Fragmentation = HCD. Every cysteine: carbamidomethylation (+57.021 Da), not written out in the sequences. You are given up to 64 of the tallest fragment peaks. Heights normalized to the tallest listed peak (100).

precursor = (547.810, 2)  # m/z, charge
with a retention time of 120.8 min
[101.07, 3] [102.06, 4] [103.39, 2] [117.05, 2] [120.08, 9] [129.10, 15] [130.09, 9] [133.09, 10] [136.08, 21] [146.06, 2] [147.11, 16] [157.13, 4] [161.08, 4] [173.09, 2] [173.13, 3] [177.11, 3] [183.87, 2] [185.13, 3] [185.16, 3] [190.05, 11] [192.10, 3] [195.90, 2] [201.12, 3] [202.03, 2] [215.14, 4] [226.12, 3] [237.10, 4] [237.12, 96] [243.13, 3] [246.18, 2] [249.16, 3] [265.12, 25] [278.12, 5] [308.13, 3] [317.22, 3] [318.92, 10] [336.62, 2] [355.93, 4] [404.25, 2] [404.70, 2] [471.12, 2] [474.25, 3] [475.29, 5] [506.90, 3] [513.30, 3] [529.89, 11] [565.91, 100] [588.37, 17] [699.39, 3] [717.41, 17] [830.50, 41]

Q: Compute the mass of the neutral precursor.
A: By the relation M = (m/z − 1.00728) × 2, M is 1093.605 Da.

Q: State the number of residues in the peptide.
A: Residue count: 10.

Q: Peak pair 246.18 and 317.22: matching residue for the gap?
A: Gap 71.04: alanine (A), residue mass 71.04.

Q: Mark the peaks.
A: 147.11: y1+ +K, 246.18: y2+ +V, 317.22: y3+ +A, 404.25: y4+ +S, 475.29: y5+ +A, 588.37: y6+ +L, 717.41: y7+ +E, 830.50: y8+ +L, 265.12: b2+ +TY, 129.10: y1-H2O+, 130.09: y1-NH3+, 237.12: a2+, 157.13: internal-LA-CO, 185.13: internal-LA, 215.14: internal-LE-CO, 243.13: internal-LE, 102.06: E immonium, 136.08: Y immonium

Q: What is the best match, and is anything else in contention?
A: TYLELASAVK
Estimated confidence: 0.99
Next best: -

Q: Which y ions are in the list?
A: y1, y2, y3, y4, y5, y6, y7 and y8.

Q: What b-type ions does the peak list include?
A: b2.